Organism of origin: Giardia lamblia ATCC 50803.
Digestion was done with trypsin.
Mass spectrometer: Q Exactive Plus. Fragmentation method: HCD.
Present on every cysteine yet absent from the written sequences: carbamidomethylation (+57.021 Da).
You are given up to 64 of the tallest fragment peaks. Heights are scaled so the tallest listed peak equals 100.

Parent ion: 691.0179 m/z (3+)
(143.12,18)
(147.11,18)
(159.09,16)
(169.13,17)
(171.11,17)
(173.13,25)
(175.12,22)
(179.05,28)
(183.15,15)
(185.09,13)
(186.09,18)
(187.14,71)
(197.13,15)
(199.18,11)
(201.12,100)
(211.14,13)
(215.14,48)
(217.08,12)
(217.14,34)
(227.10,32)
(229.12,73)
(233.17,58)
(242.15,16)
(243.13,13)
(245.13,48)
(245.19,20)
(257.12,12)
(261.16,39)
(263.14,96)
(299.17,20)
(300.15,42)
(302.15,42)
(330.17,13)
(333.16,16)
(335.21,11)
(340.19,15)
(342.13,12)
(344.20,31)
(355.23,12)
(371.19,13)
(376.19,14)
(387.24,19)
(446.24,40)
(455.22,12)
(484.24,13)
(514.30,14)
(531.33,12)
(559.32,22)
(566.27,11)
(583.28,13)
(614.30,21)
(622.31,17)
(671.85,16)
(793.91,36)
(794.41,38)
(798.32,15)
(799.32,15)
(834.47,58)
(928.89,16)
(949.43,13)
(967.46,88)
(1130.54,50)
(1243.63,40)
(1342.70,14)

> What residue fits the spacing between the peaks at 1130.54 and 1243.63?
The residue mass of leucine or isoleucine (L/I) is 113.08, which matches the gap of 113.09.

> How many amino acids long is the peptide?
20 residues in total.

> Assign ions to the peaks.
175.12 = y1, 376.19 = y4, 614.30 = y6, 1130.54 = y11, 1243.63 = y12, 622.31 = y12++, 1342.70 = y13, 671.85 = y13++, 793.91 = y15++, 229.12 = b2, 300.15 = b3, 371.19 = b4, 201.12 = a2, 257.12 = int(AAN), 344.20 = int(PFV), 514.30 = int(PFVIG), 794.41 = y15++ M+1

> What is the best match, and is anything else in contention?
DLAANPFVIGSCLVTHGSGR
Confidence: 99%

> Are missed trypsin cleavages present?
No site was missed.